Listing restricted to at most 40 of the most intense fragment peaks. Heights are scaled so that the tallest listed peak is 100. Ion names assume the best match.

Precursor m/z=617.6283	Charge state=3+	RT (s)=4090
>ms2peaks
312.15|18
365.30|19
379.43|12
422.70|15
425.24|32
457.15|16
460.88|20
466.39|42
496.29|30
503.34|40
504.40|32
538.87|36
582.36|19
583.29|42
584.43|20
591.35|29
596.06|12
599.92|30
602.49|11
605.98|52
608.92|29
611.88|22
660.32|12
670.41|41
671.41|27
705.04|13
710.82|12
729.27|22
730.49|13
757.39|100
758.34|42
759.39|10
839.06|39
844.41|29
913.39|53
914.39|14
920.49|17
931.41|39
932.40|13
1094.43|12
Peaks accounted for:
* 757.39 = y7
* 913.39 = b7-H2O
* 758.34 = y7 13C
* 583.29 = y5
* 466.39 = b7^2
* 670.41 = y6
* 503.34 = b3
* 839.06 = b14^2
* 931.41 = b7
* 538.87 = b8-H2O^2
* 425.24 = y3
* 496.29 = y4
* 591.35 = b9^2
* 844.41 = b6
* 611.88 = parent-H2O^3
* 729.27 = b5
* 584.43 = y5 13C
* 460.88 = y8^2
* 365.30 = b5^2
* 582.36 = b9-H2O^2 or b4-H2O
* 312.15 = y2
* 920.49 = y8
* 422.70 = b6^2
* 914.39 = b7-H2O 13C
* 932.40 = b7 13C
* 705.04 = b12-H2O^2
* 1094.43 = b8
* 379.43 = y7^2
Best hit: [+229.1629]-DTGPEDSYSSSAIHR (near certain)
Modifications: a TMT 6/10/11-plex tag on the N-terminus
Chemical formula: C74[13C]4H120N21[15N]O30
Calculated mass: 1849.8645 Da
Source protein: FERM domain-containing protein 6 (FRMD6, Q96NE9)
Observed mass: 1849.863 Da
Order not fixed by the main ion series: D1-G3, P4-E5

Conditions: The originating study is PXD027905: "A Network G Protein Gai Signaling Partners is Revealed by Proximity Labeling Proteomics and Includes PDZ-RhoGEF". Species: Homo sapiens. For digestion, trypsin was used. Fragmentation was carried out by CID, with Orbitrap Fusion as the instrument. Fragments were measured at unit resolution, so match them within 0.5 m/z.